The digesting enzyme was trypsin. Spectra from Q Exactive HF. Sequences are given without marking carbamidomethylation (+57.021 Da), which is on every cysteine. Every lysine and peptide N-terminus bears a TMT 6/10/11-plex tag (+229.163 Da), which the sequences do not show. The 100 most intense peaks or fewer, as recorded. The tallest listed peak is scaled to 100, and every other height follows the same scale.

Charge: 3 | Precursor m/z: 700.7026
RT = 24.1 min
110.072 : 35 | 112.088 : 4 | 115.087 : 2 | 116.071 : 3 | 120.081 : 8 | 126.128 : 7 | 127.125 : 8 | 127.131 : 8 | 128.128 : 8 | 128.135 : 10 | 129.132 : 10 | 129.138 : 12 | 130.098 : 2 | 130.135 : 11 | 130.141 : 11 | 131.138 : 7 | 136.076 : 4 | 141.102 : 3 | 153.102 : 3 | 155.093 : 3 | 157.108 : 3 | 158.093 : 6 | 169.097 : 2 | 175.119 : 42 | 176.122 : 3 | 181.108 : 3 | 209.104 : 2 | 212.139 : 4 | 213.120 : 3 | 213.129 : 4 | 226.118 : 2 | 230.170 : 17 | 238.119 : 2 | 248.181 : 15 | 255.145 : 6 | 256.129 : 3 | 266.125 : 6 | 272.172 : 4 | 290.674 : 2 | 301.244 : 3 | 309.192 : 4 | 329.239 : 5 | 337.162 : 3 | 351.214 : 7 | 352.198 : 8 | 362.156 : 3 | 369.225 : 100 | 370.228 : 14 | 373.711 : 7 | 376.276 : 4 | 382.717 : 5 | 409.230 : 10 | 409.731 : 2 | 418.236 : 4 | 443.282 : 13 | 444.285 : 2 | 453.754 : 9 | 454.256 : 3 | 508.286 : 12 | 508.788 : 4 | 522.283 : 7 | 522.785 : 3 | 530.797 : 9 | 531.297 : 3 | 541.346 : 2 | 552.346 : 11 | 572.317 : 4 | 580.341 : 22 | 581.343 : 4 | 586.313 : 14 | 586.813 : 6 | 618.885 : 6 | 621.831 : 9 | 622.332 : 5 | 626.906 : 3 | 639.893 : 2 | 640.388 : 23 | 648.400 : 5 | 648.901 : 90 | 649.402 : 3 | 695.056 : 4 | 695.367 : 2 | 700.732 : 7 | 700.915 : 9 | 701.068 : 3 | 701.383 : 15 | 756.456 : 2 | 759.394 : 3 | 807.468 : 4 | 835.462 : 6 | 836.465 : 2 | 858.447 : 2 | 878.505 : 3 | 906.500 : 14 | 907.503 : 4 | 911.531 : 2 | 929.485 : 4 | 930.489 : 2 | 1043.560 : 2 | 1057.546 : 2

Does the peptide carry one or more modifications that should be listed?
Nope.

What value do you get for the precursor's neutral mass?
The calculation (m/z − 1.00728) × 3 returns 2099.086 Da.

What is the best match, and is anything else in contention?
VNHPSAAHQAFQVDPPR (prob. 99%)

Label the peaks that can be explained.
175.119 [y1 +R], 272.172 [y2 +P], 369.225 [y3 +P], 858.447 [y7], 929.485 [y8 +A], 1057.546 [y9 +Q], 329.239 [b1 +V], 443.282 [b2 +N], 580.341 [b3 +H], 290.674 [b3 2+], 382.717 [b5 2+ +PS], 835.462 [b6 +A], 418.236 [b6 2+], 906.500 [b7 +A], 453.754 [b7 2+], 1043.560 [b8 +H], 522.283 [b8 2+], 586.313 [b9 2+ +Q], 621.831 [b10 2+ +A], 695.367 [b11 2+ +F], 759.394 [b12 2+ +Q], 157.108 [y1-H2O], 158.093 [y1-NH3], 255.145 [y2-NH3], 351.214 [y3-H2O], 352.198 [y3-NH3], 373.711 [b5-H2O 2+], 409.230 [b6-H2O 2+], 301.244 [a1], 552.346 [a3], 807.468 [a6], 878.505 [a7], 181.108 [internal-AH-CO], 209.104 [internal-AH], 238.119 [internal-PSA-H2O], 256.129 [internal-PSA], 266.125 [internal-HQ], 337.162 [internal-AHQ], 110.072 [imm(H)], 112.088 [imm(R-NH3)], 120.081 [imm(F)], 230.170 [intact tag], 126.128 [reporter ion], 127.125 [reporter ion], 127.131 [reporter ion], 128.128 [reporter ion], 128.135 [reporter ion], 129.132 [reporter ion], 129.138 [reporter ion], 130.135 [reporter ion], 130.141 [reporter ion], 131.138 [reporter ion], 176.122 [y1 isotope], 370.228 [y3 isotope], 409.731 [b6-H2O 2+ isotope], 444.285 [b2 isotope], 454.256 [b7 2+ isotope], 522.785 [b8 2+ isotope], 581.343 [b3 isotope], 586.813 [b9 2+ isotope], 622.332 [b10 2+ isotope], 836.465 [b6 isotope], 907.503 [b7 isotope], 930.489 [y8 isotope]